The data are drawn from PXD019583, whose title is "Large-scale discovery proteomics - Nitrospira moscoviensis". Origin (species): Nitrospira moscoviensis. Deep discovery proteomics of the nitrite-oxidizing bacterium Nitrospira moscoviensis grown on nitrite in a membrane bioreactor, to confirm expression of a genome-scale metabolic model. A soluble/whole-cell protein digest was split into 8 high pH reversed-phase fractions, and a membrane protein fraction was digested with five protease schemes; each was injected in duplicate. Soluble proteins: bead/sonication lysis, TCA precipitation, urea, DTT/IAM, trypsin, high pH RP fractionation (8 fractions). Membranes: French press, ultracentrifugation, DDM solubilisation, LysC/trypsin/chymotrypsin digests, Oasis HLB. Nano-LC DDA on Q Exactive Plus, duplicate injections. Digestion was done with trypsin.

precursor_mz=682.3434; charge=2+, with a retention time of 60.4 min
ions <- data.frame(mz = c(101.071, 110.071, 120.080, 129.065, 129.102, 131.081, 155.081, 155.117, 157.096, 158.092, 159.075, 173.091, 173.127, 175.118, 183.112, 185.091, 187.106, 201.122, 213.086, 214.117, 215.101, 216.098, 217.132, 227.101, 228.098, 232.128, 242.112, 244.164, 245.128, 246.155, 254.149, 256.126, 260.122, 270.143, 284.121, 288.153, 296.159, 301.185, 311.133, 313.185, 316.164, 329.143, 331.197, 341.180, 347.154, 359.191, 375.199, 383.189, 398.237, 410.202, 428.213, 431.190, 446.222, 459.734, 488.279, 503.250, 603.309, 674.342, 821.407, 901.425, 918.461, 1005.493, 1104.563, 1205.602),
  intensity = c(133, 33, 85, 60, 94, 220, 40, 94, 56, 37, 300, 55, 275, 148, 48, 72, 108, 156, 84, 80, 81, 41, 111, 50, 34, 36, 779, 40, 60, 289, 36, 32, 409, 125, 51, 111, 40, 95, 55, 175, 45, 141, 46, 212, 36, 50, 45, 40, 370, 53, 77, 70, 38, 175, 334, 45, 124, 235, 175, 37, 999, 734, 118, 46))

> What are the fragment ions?
120.080 -> immonium F | 131.081 -> a2 | 155.081 -> int. AT-H2O | 157.096 -> int. SP-CO | 158.092 -> y1-NH3 | 159.075 -> b2 | 173.091 -> int. AT | 173.127 -> int. TV-CO | 175.118 -> y1 | 183.112 -> int. TV-H2O | 185.091 -> int. SP | 187.106 -> int. VS | 201.122 -> int. TV | 217.132 -> int. PF-CO | 232.128 -> a3 | 242.112 -> b3-H2O | 245.128 -> int. PF | 246.155 -> y2 | 260.122 -> b3 | 270.143 -> int. TVS-H2O | 288.153 -> int. TVS | 316.164 -> int. PFA | 331.197 -> a4 | 341.180 -> b4-H2O | 359.191 -> b4 | 375.199 -> y3 | 428.213 -> b5-H2O | 431.190 -> int. PFAD | 446.222 -> b5 | 459.734 -> y8^2+ | 488.279 -> y4 | 503.250 -> y9^2+ | 603.309 -> y5 | 674.342 -> y6 | 821.407 -> y7 | 918.461 -> y8 | 1005.493 -> y9 | 1104.563 -> y10 | 1205.602 -> y11

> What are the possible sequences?
SATVSPFADLEAR 99%

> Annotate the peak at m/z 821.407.
m/z 821.407 corresponds to y7, i.e. the last 7 residues (FADLEAR), charge 1+.

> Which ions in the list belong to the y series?
y1, y2, y3, y4, y5, y6, y7, y8, y9, y10 and y11.

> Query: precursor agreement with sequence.
The mass error is -4.2 ppm, as the calculated m/z is 682.3462.